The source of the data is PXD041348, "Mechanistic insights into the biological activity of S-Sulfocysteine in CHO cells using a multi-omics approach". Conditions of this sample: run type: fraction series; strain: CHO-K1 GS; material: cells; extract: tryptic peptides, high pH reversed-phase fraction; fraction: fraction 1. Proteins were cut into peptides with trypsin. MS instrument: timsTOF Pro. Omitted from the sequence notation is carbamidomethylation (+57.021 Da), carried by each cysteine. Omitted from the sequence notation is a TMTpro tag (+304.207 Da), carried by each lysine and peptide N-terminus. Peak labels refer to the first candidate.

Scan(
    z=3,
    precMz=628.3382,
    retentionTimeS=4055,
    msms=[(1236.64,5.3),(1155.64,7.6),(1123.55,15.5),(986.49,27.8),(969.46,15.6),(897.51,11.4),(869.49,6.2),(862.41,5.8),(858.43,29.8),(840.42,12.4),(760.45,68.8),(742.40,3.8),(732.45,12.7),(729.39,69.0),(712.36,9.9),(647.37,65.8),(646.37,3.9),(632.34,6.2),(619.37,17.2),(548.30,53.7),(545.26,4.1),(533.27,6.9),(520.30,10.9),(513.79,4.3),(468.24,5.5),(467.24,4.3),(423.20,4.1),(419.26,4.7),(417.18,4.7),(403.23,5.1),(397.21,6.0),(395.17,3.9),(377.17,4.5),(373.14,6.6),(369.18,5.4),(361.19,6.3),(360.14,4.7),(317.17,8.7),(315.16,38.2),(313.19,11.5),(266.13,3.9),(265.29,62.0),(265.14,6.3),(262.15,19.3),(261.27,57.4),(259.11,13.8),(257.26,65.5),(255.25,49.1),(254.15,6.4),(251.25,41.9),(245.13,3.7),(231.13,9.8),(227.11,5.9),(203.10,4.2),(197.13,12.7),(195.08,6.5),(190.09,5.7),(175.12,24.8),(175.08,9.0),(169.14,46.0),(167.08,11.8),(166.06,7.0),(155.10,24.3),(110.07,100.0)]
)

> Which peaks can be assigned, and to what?
110.07 imm(H); 729.39 y7; 760.45 b5; 647.37 b4; 548.30 b3; 858.43 y8; 986.49 y9; 175.12 y1; 262.15 y2; 619.37 a4; 969.46 y9-NH3; 1123.55 y10; 840.42 y8-H2O; 897.51 b6; 520.30 a3; 712.36 y7-NH3; 533.27 y5; 254.15 int. PVG; 632.34 y6; 468.24 int. PVGVD; 1236.64 y11; 419.26 b2; 395.17 int. HQE; 266.13 int. HQ; 245.13 y2-NH3

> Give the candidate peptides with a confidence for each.
GGEVLHQEPVGVDSR
Chance of being right: 99%